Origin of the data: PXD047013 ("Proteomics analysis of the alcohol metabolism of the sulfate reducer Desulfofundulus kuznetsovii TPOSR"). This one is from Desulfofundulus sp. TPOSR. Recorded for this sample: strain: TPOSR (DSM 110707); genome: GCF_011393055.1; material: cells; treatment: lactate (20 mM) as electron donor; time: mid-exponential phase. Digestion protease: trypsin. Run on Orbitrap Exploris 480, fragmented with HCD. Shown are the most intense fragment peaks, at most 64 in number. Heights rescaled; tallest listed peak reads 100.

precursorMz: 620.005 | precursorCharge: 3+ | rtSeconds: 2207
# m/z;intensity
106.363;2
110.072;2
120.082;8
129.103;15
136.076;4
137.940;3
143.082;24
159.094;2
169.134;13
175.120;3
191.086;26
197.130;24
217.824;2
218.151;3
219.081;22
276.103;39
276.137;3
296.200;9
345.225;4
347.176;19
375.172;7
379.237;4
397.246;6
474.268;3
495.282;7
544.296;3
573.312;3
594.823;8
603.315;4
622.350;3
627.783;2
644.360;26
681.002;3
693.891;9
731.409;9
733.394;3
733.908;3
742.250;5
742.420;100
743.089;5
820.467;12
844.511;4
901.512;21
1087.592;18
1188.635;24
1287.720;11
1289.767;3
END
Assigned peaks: {"742.42": "y13++", "276.10": "b3+", "191.09": "a2+", "644.36": "y11++", "197.13": "internal VP", "1188.64": "y10+", "219.08": "b2+", "901.51": "y8+", "347.18": "a4+", "1087.59": "y9+", "169.13": "internal VP-CO", "820.47": "y15++", "1287.72": "y11+", "296.20": "internal VPV", "693.89": "y12++", "731.41": "y6+", "594.82": "y10++", "375.17": "b4+", "397.25": "internal PVVT", "603.32": "y5+", "345.23": "y3+", "474.27": "y4+", "544.30": "y9++", "175.12": "y1+", "733.91": "y13-NH3++", "159.09": "imm. W"}
Peptide call: SMGVPVVTWGLKEELGR - 0.99
Calculated monoisotopic mass: 1856.9819 Da
Explained intensity: 80%
Backbone bonds with an ion: 13 of 16
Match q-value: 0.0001